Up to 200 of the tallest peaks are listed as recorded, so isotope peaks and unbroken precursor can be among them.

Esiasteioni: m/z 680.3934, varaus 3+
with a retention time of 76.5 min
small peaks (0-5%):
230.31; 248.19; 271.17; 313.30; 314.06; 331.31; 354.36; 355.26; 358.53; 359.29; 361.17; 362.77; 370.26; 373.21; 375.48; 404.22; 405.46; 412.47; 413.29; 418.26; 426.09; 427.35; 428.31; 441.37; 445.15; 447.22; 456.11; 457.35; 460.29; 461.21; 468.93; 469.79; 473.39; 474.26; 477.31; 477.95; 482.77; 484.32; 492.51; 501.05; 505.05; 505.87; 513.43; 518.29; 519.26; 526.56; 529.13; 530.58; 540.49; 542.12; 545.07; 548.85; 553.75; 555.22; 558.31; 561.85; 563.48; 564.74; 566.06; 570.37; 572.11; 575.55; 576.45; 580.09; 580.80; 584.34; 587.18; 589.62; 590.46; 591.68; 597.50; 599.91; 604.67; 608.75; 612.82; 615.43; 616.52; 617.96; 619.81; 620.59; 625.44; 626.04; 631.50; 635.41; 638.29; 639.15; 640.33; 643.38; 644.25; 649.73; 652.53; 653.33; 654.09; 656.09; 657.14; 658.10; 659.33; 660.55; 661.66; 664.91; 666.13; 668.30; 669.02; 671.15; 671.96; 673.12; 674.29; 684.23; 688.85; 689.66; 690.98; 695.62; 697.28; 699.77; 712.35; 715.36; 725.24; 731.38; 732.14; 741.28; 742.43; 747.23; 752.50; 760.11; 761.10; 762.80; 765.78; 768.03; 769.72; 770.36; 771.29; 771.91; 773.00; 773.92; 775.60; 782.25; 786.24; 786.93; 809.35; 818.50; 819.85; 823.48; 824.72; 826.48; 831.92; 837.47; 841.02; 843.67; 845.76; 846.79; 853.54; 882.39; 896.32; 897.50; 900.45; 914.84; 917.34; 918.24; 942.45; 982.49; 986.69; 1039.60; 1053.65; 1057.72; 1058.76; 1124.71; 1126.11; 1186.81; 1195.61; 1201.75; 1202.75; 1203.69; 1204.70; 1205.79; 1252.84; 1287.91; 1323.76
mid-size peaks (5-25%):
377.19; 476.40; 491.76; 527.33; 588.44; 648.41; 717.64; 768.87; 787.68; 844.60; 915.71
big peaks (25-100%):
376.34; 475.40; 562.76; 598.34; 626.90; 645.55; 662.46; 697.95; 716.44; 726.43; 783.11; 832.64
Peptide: [TMT6plex]-TNIGHTEAAAGAAGLVK[TMT6plex]
How sure: 99%
PTMs: a TMT 6/10/11-plex tag on the N-terminus and a TMT 6/10/11-plex tag on K17; Molecular formula: C83[13C]8H153N23[15N]2O27; Theoretical neutral mass: 2038.1577 Da; Precursor error: +0.3 ppm; Share of listed intensity explained: 87%; Bond coverage: 11 of 16; Organism: Paratrimastix pyriformis; Precursor neutral mass: 2038.158 Da; Residues whose order the peaks leave open: T1-H5, T6-E7
Ion assignments:
- b15^2+, 783.11
- b12^2+, 662.46
- b14^2+, 726.43
- y4, 645.55
- b16^2+, 832.64
- b13^2+, 697.95
- y2, 475.40
- b11^2+, 626.90
- b10^2+, 598.34
- y1, 376.34
- b9^2+, 562.76
- y5, 716.44
- y3, 588.44
- y7, 844.60
- b8^2+, 527.33
- y6, 787.68
- y8, 915.71
- b7^2+, 491.76
- y5 isotope, 717.64
- y2 isotope, 476.40
- y1 isotope, 377.19
- b15-H2O^2+, 773.92
- y3 isotope, 589.62
- y9, 986.69
- b5, 752.50
- y7 isotope, 845.76
- b11-H2O^2+, 617.96
- b16-H2O^2+, 823.48
- b8-H2O^2+, 518.29

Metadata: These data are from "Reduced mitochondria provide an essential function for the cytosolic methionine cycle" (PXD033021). The sample originates from Paratrimastix pyriformis. Sample conditions: material: cells; tmt channels: differential centrifugation subcellular fractions (LOPIT). Proteins were subjected to digestion with trypsin. Instrument used: Orbitrap Fusion. Fragmentation used: CID. Fragment masses are of low resolution, good to about 0.5 m/z.